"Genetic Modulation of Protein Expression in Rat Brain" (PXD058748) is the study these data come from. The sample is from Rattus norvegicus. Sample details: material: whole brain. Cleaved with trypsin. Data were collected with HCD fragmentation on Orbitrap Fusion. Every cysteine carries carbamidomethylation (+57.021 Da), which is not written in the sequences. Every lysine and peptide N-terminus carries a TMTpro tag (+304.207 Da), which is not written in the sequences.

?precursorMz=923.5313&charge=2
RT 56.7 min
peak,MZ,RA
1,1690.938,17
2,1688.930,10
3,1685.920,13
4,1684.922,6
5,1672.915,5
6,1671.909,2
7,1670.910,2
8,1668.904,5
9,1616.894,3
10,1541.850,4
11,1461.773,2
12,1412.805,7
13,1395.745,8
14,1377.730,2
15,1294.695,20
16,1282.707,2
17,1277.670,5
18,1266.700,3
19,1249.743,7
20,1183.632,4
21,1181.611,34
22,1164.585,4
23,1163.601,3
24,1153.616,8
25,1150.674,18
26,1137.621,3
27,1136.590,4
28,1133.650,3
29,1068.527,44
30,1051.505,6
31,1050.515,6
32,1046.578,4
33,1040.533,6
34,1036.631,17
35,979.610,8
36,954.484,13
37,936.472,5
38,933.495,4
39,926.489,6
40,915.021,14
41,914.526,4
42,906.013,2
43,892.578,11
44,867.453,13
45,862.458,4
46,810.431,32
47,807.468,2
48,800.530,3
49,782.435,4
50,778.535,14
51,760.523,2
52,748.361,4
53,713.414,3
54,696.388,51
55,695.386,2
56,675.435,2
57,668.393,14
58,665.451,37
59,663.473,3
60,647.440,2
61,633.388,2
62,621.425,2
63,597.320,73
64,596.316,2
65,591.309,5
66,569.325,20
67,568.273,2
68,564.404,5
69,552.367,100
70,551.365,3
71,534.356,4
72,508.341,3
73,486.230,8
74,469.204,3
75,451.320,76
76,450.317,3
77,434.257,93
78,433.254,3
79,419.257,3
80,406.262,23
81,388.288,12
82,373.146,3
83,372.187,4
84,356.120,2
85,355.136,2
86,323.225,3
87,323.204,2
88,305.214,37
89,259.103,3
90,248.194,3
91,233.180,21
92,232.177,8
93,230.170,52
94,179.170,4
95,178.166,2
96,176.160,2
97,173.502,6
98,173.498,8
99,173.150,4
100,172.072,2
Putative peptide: EYVNGSNLITK, 99%
Modified residues: only the fixed ones; Formula: C70[13C]14H138N16[15N]4O25; Calculated mass: 1845.0493 Da; Share of listed intensity explained: 75%; Cleavages seen: 10 of 10; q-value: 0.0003; Protein match: SLIT-ROBO Rho GTPase activating protein 3 (Srgap3, A0A8I6GHT9); Protein positions: 445-455; Species: Rattus norvegicus; Precursor neutral mass: 1845.048 Da; Stretches of unproven order: none
Annotation: int. NG at 172.072, int. NGS at 259.103, cleaved tag at 305.214, int. GSNL at 372.187, int. NGSN at 373.146, a1 at 406.262, b1 at 434.257, y1 at 451.320, y2-H2O at 534.356, y2 at 552.367, a2 at 569.325, b2 at 597.320, y3-H2O at 647.440, y3 at 665.451, a3 at 668.393, b3 at 696.388, y4-H2O at 760.523, y4 at 778.535, a4 at 782.435, b4 at 810.431, b5 at 867.453, y5 at 892.578, precursor-H2O++ at 914.526, precursor-NH3++ at 915.021, a6 at 926.489, b6-H2O at 936.472, b6 at 954.484, y6 at 979.610, y7 at 1036.631, a7 at 1040.533, b7-H2O at 1050.515, b7-NH3 at 1051.505, b7 at 1068.527, y8-NH3 at 1133.650, y8 at 1150.674, a8 at 1153.616, b8-H2O at 1163.601, b8-NH3 at 1164.585, b8 at 1181.611, y9 at 1249.743, a9 at 1266.700, b9-NH3 at 1277.670, b9 at 1294.695, b10-H2O at 1377.730, b10 at 1395.745, y10 at 1412.805
Looks chimeric with: GSGNLEAIHVIK/2 at m/z 923.55, with y2 at 564.404, y3 at 663.473, y4 at 800.530, b6 at 862.458, b7 at 933.495, b8 at 1046.578, b9 at 1183.632, b10 at 1282.707